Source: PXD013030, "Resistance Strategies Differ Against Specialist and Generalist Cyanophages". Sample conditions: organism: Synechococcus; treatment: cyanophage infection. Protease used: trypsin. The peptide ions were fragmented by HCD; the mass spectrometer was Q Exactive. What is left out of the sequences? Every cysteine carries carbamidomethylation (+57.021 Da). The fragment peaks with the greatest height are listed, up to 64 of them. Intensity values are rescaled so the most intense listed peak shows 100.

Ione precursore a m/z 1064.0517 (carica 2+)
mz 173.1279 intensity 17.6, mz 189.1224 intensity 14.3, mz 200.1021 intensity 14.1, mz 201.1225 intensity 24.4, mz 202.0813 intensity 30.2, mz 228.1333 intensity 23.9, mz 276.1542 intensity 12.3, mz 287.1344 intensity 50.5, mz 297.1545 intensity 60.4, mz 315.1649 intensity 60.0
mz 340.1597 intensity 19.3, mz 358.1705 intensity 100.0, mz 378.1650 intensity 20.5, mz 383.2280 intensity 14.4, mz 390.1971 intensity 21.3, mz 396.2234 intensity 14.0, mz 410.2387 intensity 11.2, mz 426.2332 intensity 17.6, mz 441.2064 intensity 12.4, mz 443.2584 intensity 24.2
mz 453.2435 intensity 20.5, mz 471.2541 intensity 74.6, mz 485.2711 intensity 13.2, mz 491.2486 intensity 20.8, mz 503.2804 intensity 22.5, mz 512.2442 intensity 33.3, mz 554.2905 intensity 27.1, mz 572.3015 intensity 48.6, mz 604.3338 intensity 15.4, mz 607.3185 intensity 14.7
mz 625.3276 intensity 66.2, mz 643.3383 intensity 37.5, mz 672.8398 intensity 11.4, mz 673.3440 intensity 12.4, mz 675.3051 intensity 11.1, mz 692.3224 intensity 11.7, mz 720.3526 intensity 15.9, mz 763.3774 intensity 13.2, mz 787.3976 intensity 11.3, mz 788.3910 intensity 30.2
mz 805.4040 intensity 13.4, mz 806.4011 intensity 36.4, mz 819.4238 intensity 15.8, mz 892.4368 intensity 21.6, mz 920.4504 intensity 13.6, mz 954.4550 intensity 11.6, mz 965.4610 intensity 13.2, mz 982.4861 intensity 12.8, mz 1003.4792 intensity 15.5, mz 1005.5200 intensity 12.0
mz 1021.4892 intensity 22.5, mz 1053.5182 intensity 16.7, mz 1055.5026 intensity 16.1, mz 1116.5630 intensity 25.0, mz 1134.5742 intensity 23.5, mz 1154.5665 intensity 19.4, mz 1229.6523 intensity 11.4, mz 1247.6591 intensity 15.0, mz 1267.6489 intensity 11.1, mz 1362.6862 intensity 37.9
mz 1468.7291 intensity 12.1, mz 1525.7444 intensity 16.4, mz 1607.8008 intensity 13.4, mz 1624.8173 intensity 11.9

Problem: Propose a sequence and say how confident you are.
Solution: SAQALTAYNTLLDYVINSLG (prob. 0.99)

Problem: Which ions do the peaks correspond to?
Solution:
- 173.1279: SL-CO internal
- 189.1224: y2
- 200.1021: AQ internal
- 201.1225: SL internal
- 202.0813: NS internal
- 228.1333: IN internal
- 276.1542: y3
- 287.1344: b3
- 297.1545: INS-H2O internal
- 315.1649: INS internal
- 340.1597: b4-H2O
- 358.1705: b4
- 378.1650: DYV internal
- 390.1971: y4
- 443.2584: a5
- 453.2435: b5-H2O
- 471.2541: b5
- 485.2711: y5-H2O
- 491.2486: LDYV internal
- 503.2804: y5
- 554.2905: b6-H2O
- 572.3015: b6
- 625.3276: b7-H2O
- 643.3383: b7
- 788.3910: b8-H2O
- 806.4011: b8
- 920.4504: b9
- 1003.4792: b10-H2O
- 1021.4892: b10
- 1116.5630: b11-H2O
- 1134.5742: b11
- 1229.6523: b12-H2O
- 1247.6591: b12
- 1362.6862: b13
- 1525.7444: b14
- 1607.8008: b15-NH3
- 1624.8173: b15